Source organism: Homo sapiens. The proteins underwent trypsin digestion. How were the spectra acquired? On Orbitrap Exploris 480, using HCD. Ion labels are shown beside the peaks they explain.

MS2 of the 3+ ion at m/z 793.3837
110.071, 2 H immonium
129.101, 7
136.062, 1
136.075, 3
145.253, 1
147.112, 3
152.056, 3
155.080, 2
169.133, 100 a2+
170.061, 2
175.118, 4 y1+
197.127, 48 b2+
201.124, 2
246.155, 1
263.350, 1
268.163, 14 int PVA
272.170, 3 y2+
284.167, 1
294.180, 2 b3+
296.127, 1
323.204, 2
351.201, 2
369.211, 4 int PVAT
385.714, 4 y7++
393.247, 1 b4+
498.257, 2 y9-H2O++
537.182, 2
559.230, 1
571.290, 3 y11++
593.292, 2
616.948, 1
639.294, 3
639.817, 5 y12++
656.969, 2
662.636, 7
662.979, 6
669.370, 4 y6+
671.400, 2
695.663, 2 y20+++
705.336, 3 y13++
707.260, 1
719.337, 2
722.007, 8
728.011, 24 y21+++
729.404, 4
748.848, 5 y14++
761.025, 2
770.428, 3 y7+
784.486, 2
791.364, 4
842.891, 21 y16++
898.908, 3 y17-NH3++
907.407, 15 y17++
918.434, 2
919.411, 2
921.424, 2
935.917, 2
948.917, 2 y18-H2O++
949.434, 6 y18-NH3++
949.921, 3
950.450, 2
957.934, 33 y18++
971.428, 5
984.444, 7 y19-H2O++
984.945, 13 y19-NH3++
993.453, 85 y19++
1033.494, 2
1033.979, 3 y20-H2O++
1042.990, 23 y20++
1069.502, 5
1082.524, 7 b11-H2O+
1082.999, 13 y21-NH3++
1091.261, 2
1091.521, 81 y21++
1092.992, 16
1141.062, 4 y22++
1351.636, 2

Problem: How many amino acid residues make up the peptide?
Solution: A total of 23 residues.

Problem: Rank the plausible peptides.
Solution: PVPVATETSSMHGANETPSGRPR
Confidence in the match: 99%